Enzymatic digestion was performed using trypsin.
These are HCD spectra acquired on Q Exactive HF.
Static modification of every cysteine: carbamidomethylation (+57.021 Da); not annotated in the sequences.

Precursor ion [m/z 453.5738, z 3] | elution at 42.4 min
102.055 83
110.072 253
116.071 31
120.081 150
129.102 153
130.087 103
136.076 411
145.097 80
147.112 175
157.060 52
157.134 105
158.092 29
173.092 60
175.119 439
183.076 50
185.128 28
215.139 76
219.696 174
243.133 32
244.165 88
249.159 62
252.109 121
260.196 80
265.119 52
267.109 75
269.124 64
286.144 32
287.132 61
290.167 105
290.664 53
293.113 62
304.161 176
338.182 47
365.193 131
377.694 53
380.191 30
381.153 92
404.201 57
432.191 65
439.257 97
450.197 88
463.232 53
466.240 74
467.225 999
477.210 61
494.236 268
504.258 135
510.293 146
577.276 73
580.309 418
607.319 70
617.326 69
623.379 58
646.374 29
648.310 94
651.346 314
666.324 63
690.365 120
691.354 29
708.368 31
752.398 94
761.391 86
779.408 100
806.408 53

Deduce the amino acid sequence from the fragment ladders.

Neutral mass 1357.700 Da (precursor m/z 453.5738, 3+).

y series, read from the C-terminus, starting from water plus a proton (19.018):
y1 175.119: +156.101 = R
y2 304.161: +129.042 = E
y3 467.225: +163.064 = Y
y4 580.309: +113.084 = L/I
y5 651.346: +71.037 = A
y6 752.398: +101.052 = T
Gap between the last y ion and the whole peptide (MH+): 606.31 = residues not identified by this step

b series (read from the N-terminus; start 1.007, a proton):
b ion 365.193: +364.186 = residues not identified by this step
b ion 494.236: +129.043 = E
b ion 607.319: +113.083 = L/I
b ion 708.368: +101.049 = T
b ion 779.408: +71.040 = A

What the steps support is [364.186 Da]ELTALYER; they leave the rest open. I and L are not distinguished.

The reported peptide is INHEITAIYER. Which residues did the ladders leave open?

INH weighs 364.186, for the gap of 364.186.
The whole peptide comes to 1357.699 Da, against 1357.700 measured.

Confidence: firm
Peaks accounted for: 102.055 imm(E), 110.072 imm(H), 136.076 imm(Y), 145.097 internal TA-CO, 157.134 internal AI-CO, 158.092 y1-NH3+, 173.092 internal TA, 175.119 y1+, 185.128 internal AI, 215.139 internal IT, 243.133 internal EI, 252.109 internal NH, 265.119 internal YE-CO, 267.109 internal HE, 287.132 y2-NH3+, 293.113 internal YE, 304.161 y2+, 365.193 b3+, 380.191 internal HEI, 381.153 internal NHE, 450.197 y3-NH3+, 466.240 a4+, 467.225 y3+, 477.210 b4-NH3+, 494.236 b4+, 580.309 y4+, 607.319 b5+, 651.346 y5+, 708.368 b6+, 752.398 y6+, 761.391 b7-H2O+, 779.408 b7+